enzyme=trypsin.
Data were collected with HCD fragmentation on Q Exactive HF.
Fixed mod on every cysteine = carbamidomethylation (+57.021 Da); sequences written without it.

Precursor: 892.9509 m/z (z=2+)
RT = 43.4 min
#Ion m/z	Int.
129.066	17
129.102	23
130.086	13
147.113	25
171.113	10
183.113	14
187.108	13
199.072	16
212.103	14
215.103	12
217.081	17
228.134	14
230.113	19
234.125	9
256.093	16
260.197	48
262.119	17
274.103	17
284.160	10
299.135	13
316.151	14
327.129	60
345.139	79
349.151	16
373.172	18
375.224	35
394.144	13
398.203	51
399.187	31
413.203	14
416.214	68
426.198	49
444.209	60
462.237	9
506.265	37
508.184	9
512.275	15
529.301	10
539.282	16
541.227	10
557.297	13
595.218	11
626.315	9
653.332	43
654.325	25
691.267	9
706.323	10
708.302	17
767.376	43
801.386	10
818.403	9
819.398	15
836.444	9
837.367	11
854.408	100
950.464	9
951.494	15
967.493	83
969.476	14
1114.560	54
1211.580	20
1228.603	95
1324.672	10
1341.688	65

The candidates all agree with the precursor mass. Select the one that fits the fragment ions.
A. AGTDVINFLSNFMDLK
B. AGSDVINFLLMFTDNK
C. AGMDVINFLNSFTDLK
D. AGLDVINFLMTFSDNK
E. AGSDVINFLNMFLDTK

Answer: A

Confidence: very high, 99%
Annotation: 129.066 (b2), 129.102 (y1-H2O), 130.086 (y1-NH3), 147.113 (y1), 187.108 (internal DV-CO), 199.072 (internal TD-H2O), 212.103 (b3-H2O), 215.103 (internal DV), 217.081 (internal TD), 228.134 (internal IN), 230.113 (b3), 234.125 (internal NF-CO), 256.093 (internal GTD-H2O), 260.197 (y2), 262.119 (internal NF), 274.103 (internal GTD), 316.151 (internal TDV), 327.129 (b4-H2O), 345.139 (b4), 349.151 (internal SNF), 373.172 (internal GTDV), 375.224 (y3), 394.144 (internal FMD), 416.214 (a5), 426.198 (b5-H2O), 444.209 (b5), 462.237 (internal NFLS), 506.265 (y4), 508.184 (internal NFMD), 529.301 (a6), 539.282 (b6-H2O), 557.297 (b6), 653.332 (y5), 767.376 (y6), 818.403 (b8), 854.408 (y7), 950.464 (y8-NH3), 967.493 (y8), 1114.560 (y9), 1211.580 (y10-NH3), 1228.603 (y10), 1324.672 (y11-NH3), 1341.688 (y11)